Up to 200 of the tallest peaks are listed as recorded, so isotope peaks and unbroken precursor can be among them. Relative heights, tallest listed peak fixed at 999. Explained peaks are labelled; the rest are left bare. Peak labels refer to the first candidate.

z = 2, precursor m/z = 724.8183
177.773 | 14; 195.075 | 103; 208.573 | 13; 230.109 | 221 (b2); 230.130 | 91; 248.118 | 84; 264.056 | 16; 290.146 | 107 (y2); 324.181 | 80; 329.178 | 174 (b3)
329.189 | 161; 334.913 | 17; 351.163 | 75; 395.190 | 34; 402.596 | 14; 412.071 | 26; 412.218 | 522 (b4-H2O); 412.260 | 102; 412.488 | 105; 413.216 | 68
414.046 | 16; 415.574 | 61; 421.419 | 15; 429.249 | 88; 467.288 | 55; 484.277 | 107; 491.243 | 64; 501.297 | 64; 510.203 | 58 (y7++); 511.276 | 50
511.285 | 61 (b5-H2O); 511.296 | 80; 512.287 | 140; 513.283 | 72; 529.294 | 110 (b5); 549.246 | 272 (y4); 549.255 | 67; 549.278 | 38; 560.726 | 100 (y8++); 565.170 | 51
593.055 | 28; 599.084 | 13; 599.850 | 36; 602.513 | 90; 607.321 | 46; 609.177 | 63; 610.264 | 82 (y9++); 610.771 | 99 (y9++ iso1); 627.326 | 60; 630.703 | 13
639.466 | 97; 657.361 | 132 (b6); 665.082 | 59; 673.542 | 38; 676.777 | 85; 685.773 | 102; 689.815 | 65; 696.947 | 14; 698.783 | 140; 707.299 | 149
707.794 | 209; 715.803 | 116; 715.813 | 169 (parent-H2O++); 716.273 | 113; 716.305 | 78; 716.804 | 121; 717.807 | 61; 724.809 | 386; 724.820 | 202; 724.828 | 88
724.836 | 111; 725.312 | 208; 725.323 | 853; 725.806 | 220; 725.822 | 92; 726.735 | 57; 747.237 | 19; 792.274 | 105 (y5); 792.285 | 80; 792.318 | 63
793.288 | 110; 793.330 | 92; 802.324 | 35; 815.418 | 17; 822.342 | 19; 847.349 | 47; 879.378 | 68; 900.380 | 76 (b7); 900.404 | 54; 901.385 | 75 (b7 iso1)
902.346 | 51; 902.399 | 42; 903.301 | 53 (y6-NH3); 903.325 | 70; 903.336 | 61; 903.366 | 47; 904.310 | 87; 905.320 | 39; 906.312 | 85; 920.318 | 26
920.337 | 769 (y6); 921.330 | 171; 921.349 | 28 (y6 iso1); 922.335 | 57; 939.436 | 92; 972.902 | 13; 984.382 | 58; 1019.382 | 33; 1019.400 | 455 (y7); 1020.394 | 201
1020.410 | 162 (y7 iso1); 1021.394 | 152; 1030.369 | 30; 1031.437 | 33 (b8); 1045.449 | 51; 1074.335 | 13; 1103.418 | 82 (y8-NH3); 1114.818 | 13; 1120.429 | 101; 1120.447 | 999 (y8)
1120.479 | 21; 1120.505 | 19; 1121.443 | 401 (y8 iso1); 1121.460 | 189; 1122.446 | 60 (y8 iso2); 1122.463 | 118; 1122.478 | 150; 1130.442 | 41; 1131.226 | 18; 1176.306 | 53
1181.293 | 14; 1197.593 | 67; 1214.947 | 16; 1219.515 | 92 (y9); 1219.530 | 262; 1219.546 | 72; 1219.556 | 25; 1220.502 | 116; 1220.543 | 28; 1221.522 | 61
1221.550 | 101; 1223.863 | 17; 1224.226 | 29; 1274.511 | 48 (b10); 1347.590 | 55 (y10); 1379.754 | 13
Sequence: TQVTVQY[Phospho]MQDR 0.99
Formula: C57H94N17O23PS; Monoisotopic mass: 1447.6167 Da; Error: +3.7 ppm; Explained intensity: 37%; Cleavages seen: 10 of 10; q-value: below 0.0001; Protein: S-adenosylmethionine synthase isoform type-2 (MAT2A, P31153); Protein's organism: Homo sapiens; Measured neutral mass: 1447.622 Da

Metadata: Species: Homo sapiens. HEK293T cells expressing GFP-fused SRC kinase domain variants were compared with GFP-only control cells. Phosphopeptides were enriched and analysed by phosphoproteomics to study the effects of the variants. Recorded for this sample: strain: HEK293T; material: cell lysate; extract: TiO2 phosphopeptide enrichment. The enzyme used for digestion was trypsin.